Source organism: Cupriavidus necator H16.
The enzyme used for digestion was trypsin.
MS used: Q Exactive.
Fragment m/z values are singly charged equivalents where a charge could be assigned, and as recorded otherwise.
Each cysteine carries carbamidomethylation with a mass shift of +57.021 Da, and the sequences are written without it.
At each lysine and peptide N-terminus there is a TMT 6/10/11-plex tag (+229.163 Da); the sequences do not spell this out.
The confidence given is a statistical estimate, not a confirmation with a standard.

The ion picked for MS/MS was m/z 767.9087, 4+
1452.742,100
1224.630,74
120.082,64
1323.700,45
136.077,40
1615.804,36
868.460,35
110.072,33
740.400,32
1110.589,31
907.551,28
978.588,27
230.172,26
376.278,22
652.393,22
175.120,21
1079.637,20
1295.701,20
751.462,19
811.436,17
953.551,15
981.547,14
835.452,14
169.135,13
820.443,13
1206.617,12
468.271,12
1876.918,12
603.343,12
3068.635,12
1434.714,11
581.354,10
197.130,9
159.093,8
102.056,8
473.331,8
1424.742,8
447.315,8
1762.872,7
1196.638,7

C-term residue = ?
Arginine, i.e. R.

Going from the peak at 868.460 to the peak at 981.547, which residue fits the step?
Observed 113.087, residue mass 113.084, matched to leucine or isoleucine (L/I).

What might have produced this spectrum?
LMEHAGLENVEYFNLTAGVVALHVGR, probability 99%

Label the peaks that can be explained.
102.06: imm. E; 110.07: imm. H; 120.08: imm. F; 136.08: imm. Y; 175.12: y1+; 230.17: whole tag; 468.27: y4+; 581.35: y5+; 603.34: b3+; 652.39: y6+; 740.40: b4+; 751.46: y7+; 811.44: b5+; 868.46: b6+; 907.55: y9+; 953.55: a7+; 978.59: y10+; 981.55: b7+; 1079.64: y11+; 1110.59: b8+; 1196.64: a9+; 1206.62: b9-H2O+; 1224.63: b9+; 1295.70: a10+; 1323.70: b10+; 1424.74: a11+; 1452.74: b11+; 1615.80: b12+; 1762.87: b13+; 1876.92: b14+; 3068.64: precursor+

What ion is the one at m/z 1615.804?
The peak at m/z 1615.804 belongs to b12+, i.e. the first 12 residues (LMEHAGLENVEY), charge 1+.